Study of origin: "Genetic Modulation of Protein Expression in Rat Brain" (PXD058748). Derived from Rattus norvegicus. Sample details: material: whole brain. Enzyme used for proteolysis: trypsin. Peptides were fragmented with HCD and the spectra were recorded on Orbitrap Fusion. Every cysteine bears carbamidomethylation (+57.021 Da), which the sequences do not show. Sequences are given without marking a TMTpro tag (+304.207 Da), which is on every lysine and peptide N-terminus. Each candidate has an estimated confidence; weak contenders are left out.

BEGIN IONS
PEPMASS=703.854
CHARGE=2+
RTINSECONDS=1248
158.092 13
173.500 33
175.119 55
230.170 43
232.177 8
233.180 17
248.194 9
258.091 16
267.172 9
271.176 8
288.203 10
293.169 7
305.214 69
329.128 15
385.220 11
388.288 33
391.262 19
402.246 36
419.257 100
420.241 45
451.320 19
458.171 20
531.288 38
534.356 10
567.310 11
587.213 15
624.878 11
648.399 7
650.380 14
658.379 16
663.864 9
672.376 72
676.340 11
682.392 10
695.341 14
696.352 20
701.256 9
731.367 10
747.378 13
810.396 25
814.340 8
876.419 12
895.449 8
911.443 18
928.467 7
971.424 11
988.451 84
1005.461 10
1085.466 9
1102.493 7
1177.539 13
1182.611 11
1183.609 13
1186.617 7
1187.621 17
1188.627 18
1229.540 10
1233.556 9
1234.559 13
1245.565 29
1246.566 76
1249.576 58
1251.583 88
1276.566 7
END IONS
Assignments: 419.257: b1 | 988.451: y8 | 305.214: tag ion | 175.119: y1 | 531.288: y4 | 402.246: y3 | 458.171: internal-PCAE | 391.262: a1 | 587.213: internal-PCAEE | 329.128: internal-PCA | 695.341: precursor-NH3++ | 747.378: b4 | 158.092: y1-NH3 | 876.419: b5 | 676.340: b3 | 971.424: y8-NH3 | 385.220: y3-NH3 | 1005.461: b6 | 288.203: y2 | 731.367: y6 | 701.256: internal-PCAEEN | 271.176: y2-NH3
Peptide: NPCAEENLR
Assignment confidence: 99%
Modified residues: only the fixed ones
Theoretical neutral mass: 1405.6945 Da
Share of listed intensity explained: 40%
Backbone bonds with an ion: 7 of 8
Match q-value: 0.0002
Protein: F-box only protein 6 (Fbxo6, Q923V4)
Residues: 82-90
Taxon: Rattus norvegicus
Stretches of unproven order: P2-C3